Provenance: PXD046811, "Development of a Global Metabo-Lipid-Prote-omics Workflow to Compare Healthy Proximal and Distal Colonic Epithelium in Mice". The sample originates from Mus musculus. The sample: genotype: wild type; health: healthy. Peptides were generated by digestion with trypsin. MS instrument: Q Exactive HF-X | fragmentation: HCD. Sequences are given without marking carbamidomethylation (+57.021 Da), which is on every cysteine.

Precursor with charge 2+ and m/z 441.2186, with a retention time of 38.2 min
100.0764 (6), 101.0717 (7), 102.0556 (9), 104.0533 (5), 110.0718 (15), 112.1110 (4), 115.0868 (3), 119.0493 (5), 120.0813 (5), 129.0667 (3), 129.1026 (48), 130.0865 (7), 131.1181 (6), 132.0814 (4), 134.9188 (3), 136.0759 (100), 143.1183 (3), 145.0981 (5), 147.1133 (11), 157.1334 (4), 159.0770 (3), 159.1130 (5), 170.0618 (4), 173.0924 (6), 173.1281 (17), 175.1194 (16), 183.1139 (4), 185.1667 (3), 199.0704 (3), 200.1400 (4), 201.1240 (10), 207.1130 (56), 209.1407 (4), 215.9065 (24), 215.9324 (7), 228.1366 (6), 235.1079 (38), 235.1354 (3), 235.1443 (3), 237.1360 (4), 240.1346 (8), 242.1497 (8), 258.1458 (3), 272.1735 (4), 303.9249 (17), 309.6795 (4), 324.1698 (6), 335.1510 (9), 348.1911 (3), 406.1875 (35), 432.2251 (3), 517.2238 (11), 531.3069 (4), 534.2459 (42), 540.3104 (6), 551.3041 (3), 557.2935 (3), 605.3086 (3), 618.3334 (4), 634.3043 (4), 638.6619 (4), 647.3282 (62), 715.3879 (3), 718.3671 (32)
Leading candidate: YALQACR (prob. 99%)
Modified residues: only the fixed ones | Molecular formula: C37H60N12O11S | Calculated mass: 880.4225 Da | Protein match: Macrophage mannose receptor 1 (Mrc1, Q61830) | Species: Mus musculus | Order not fixed by the main ion series: none
What each peak is: y1 175.1194, y2 335.1510, y3 406.1875, y4 534.2459, y5 647.3282, y5^2 324.1698, y6 718.3671, b2 235.1079, b3 348.1911, y4-17 517.2238, a2 207.1130, int. LQ 242.1497, Q immonium 101.0717, Y immonium 136.0759